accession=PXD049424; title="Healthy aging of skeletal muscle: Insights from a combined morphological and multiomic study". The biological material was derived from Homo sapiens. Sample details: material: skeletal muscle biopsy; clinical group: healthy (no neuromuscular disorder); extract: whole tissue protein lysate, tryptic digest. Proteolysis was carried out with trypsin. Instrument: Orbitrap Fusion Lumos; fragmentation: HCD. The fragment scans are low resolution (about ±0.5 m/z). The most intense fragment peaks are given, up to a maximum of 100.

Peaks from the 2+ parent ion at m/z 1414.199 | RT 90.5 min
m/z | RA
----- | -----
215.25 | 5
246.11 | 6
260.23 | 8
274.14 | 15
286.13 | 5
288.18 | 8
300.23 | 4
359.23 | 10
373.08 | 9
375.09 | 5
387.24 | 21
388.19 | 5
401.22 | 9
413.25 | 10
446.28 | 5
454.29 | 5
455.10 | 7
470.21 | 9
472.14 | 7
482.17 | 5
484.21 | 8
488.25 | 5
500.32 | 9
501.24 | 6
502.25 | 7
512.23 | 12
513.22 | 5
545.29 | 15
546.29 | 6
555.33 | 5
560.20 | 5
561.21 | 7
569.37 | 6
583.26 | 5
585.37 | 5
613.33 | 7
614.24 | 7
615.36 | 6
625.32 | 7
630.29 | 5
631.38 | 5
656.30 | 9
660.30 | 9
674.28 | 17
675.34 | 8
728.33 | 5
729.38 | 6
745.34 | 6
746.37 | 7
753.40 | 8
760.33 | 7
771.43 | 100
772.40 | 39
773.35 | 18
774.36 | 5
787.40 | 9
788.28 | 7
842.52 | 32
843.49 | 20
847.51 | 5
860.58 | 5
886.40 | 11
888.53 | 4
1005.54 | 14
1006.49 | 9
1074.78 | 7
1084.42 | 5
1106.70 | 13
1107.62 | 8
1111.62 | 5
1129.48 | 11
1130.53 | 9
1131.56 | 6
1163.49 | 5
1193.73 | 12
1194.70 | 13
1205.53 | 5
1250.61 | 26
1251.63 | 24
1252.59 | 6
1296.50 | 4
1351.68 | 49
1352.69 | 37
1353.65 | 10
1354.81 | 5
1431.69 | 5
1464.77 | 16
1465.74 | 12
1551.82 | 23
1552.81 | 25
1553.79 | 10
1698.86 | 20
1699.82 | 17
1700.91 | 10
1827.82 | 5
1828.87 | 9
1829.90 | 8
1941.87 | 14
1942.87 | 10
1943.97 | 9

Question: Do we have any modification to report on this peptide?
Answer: Yes, as follows: carbamidomethylation on C6.

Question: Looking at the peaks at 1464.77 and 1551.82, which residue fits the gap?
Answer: They sit 87.05 apart, and that matches serine (S) (residue mass 87.03).

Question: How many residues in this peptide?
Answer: 26 residues in total.

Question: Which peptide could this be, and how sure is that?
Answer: VDGDIC[+57.0215]LLNEFSITGSTYAPEGEVLK [high, 90%]

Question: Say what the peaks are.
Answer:
| m/z | ion |
|---|---|
| 215.25 | b2 |
| 260.23 | y2 |
| 359.23 | y3 |
| 387.24 | b4 |
| 388.19 | b4 isotope |
| 470.21 | y4-H2O |
| 482.17 | b5-H2O |
| 488.25 | y4 |
| 500.32 | b5 |
| 545.29 | y5 |
| 546.29 | y5 isotope |
| 656.30 | y6-H2O |
| 660.30 | b6 |
| 674.28 | y6 |
| 675.34 | y6 isotope |
| 745.34 | a7 |
| 753.40 | y7-H2O |
| 771.43 | y7 |
| 772.40 | y7 isotope |
| 773.35 | b7 |
| 774.36 | b7 isotope |
| 842.52 | y8 |
| 843.49 | y8 isotope |
| 886.40 | b8 |
| 1005.54 | y9 |
| 1006.49 | y9 isotope |
| 1106.70 | y10 |
| 1107.62 | y10 isotope |
| 1111.62 | b10-H2O |
| 1129.48 | b10 |
| 1130.53 | b10 isotope |
| 1193.73 | y11 |
| 1250.61 | y12 |
| 1251.63 | y12 isotope |
| 1351.68 | y13 |
| 1352.69 | y13 isotope |
| 1464.77 | y14 |
| 1465.74 | y14 isotope |
| 1551.82 | y15 |
| 1552.81 | y15 isotope |
| 1698.86 | y16 |
| 1699.82 | y16 isotope |
| 1827.82 | y17 |
| 1941.87 | y18 |
| 1942.87 | y18 isotope |

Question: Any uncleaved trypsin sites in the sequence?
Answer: Zero missed sites.

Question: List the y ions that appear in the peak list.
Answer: y2, y3, y4, y5, y6, y7, y8, y9, y10, y11, y12, y13, y14, y15, y16, y17 and y18.

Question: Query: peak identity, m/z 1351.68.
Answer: The peak at m/z 1351.68 comes from y13, that is, the last 13 residues (TGSTYAPEGEVLK), charge 1+.

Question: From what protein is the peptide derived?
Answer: Sarcoplasmic/endoplasmic reticulum calcium ATPase 1 (ATP2A1, O14983), residues 372 to 397.